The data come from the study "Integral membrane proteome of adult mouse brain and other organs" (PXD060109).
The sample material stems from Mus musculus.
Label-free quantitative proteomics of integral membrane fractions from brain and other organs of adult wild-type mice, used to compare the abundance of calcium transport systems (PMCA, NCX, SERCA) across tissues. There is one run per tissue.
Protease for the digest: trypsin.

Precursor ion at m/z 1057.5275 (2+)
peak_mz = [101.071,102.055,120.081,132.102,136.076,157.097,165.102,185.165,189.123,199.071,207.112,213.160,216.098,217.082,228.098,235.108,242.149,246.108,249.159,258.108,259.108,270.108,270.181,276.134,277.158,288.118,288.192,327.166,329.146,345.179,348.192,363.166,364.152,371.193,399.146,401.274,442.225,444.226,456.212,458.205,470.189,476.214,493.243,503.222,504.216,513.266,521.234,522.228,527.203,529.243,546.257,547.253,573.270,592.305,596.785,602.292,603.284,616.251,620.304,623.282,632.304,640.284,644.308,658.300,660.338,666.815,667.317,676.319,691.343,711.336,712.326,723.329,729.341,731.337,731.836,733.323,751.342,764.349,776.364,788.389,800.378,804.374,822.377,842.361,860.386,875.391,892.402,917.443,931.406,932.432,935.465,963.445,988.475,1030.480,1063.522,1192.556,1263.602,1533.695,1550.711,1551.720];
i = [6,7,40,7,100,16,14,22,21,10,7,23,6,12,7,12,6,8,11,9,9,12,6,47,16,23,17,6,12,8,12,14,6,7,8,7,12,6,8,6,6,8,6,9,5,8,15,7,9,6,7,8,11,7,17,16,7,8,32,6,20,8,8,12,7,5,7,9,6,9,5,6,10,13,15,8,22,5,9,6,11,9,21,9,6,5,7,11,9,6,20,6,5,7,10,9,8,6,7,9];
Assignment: FQSSAVMALQEASEAYLVGL - 99%
Modifications: none; Calculated mass: 2113.0402 Da; Mass error: +0.1 ppm; Explained intensity: 61%; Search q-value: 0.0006; Specificity: one end was not made by the enzyme
Fragment annotation: 136.076 (Imm-Y), 276.134 (b(2)), 120.081 (Imm-F), 620.304 (b(6)), 288.118 (internal EAS), 213.160 (internal LV), 185.165 (internal LV-28), 751.342 (b(7)), 189.123 (y(2)), 822.377 (b(8)), 935.465 (b(9)), 288.192 (y(3)), 602.292 (b(6)-18), 157.097 (internal VG), 521.234 (b(5)), 363.166 (b(3)), 329.146 (internal QEA), 217.082 (internal SE), 270.108 (internal EAS-18), 235.108 (internal AY), 348.192 (internal AYL), 199.071 (internal SE-18), 1063.522 (b(10)), 804.374 (b(8)-18), 1551.720 (b(15) 13C), 258.108 (internal QE), 1192.556 (b(11)), 259.108 (b(2)-17), 503.222 (b(5)-18), 345.179 (internal SSAV), 1263.602 (b(12)), 246.108 (internal SSA), 371.193 (internal LQE), 207.112 (internal AY-28), 132.102 (y(1)), 102.055 (Imm-E), 592.305 (a(6)), 1550.711 (b(15)), 401.274 (y(4)), 228.098 (internal SSA-18), 216.098 (internal QS), 364.152 (internal EAY), 242.149 (internal LQ), 270.181 (y(3)-18), 101.071 (Imm-Q), 444.226 (internal MALQ), 1533.695 (b(15)-17), 493.243 (a(5))